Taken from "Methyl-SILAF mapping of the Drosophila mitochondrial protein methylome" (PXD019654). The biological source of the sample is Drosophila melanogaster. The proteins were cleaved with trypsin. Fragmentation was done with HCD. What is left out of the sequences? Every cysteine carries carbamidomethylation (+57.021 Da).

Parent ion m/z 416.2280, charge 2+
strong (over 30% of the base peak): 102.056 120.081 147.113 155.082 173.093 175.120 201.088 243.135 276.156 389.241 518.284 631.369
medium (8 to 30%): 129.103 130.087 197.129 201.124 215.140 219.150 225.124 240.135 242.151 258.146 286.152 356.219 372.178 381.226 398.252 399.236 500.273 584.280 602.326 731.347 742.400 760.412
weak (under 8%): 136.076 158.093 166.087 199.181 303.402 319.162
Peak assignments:
m/z 147.113: y1 +K
m/z 276.156: y2 +E
m/z 389.241: y3 +I
m/z 518.284: y4 +E
m/z 631.369: y5 +I
m/z 760.412: y6 +E
m/z 201.088: b2 +AE
m/z 129.103: y1-H2O
m/z 130.087: y1-NH3
m/z 258.146: y2-H2O
m/z 500.273: y4-H2O
m/z 742.400: y6-H2O
m/z 173.093: a2
m/z 215.140: EI-CO internal
m/z 225.124: EI-H2O internal
m/z 243.135: EI internal
m/z 356.219: IEI internal
m/z 372.178: EIE internal
m/z 102.056: immonium E
Best candidate: AEIEIEK
Certainty: very strong, 99%
Mods: none; Theoretical neutral mass: 830.4385 Da; Precursor mass error: +3.5 ppm; Protein match: IP11341p (Dmel\CG5611, Q9VB17); Protein positions: 315-321; Organism: Drosophila melanogaster